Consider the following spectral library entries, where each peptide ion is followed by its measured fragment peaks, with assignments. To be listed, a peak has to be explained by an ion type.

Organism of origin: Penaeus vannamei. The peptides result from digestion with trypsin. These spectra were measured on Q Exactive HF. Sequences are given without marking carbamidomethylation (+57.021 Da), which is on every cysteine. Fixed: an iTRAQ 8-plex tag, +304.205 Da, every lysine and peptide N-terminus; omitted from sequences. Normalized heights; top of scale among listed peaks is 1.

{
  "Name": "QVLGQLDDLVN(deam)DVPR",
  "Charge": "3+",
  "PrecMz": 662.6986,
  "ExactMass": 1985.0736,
  "peakList": [[101.071, 0.085, "Q immonium"], [171.112, 0.053, "internal LG"], [175.119, 0.227, "y1"], [186.087, 0.279, "internal GQ"], [201.123, 0.088, "internal LD-CO"], [213.159, 0.079, "internal VL"], [229.118, 0.129, "internal LD"], [255.145, 0.246, "y2-NH3"], [272.171, 0.490, "y2"], [299.170, 0.111, "internal LGQ"], [330.128, 0.063, "internal VN(deam)D"], [344.145, 0.184, "internal LDD"], [371.239, 0.562, "y3"], [405.271, 0.066, "a1"], [433.269, 0.822, "b1"], [486.266, 0.472, "y4"], [504.345, 0.105, "a2"], [532.337, 1.000, "b2"], [601.293, 0.705, "y5"], [645.422, 0.525, "b3"], [700.361, 0.672, "y6"], [813.449, 0.248, "y7"], [830.501, 0.576, "b5"], [928.475, 0.247, "y8"], [1043.498, 0.364, "y9"], [1156.583, 0.169, "y10"], [1173.636, 0.297, "b8"], [1341.658, 0.069, "y12"]]
}
Reliability: confident

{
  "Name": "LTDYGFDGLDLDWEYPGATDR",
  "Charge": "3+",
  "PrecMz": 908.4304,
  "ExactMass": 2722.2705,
  "peakList": [[136.076, 0.144, "Y immonium"], [143.119, 0.044, "internal GL-CO"], [159.092, 0.636, "W immonium"], [171.113, 0.053, "internal GL"], [175.119, 0.365, "y1"], [201.124, 0.092, "internal LD-CO"], [226.119, 0.043, "internal PGA"], [229.118, 0.106, "internal LD"], [274.119, 0.075, "internal DW-CO"], [286.140, 0.099, "internal DGL"], [302.114, 0.075, "internal DW"], [308.656, 0.097, "y6 2+"], [316.129, 0.101, "internal WE"], [320.125, 0.069, "internal GFD"], [344.146, 0.063, "internal DLD"], [391.195, 0.085, "y3"], [401.167, 0.086, "internal DGLD"], [418.291, 0.351, "b1"], [431.157, 0.047, "internal DWE"], [442.193, 0.042, "internal PGATD"], [462.230, 0.046, "y4"], [519.253, 0.135, "y5"], [519.339, 0.082, "b2"], [599.282, 0.087, "y6-NH3"], [616.306, 1.000, "y6"], [634.366, 0.364, "b3"], [779.370, 0.544, "y7"], [797.429, 0.175, "b4"], [854.452, 0.264, "b5"], [890.399, 0.053, "y8-H2O"], [973.526, 0.059, "a6"], [1001.522, 0.130, "b6"], [1094.491, 0.271, "y9"], [1116.548, 0.163, "b7"], [1173.568, 0.275, "b8"], [1209.517, 0.197, "y10"], [1286.652, 0.064, "b9"], [1322.609, 0.054, "y11"], [1401.682, 0.144, "b10"], [1437.644, 0.049, "y12"], [1629.793, 0.116, "b12"]]
}
Reliability: confident

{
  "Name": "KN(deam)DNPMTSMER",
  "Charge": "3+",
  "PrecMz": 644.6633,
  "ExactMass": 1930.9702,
  "peakList": [[175.119, 0.940, "y1"], [369.257, 0.601, "b1 2+"], [426.771, 1.000, "b2 2+"], [484.287, 0.430, "b3 2+"], [541.303, 0.399, "b4 2+"], [623.270, 0.171, "y5"], [851.375, 0.337, "y7"], [965.414, 0.441, "y8"], [1080.442, 0.462, "y9"], [1195.467, 0.233, "y10"]]
}
Reliability: confident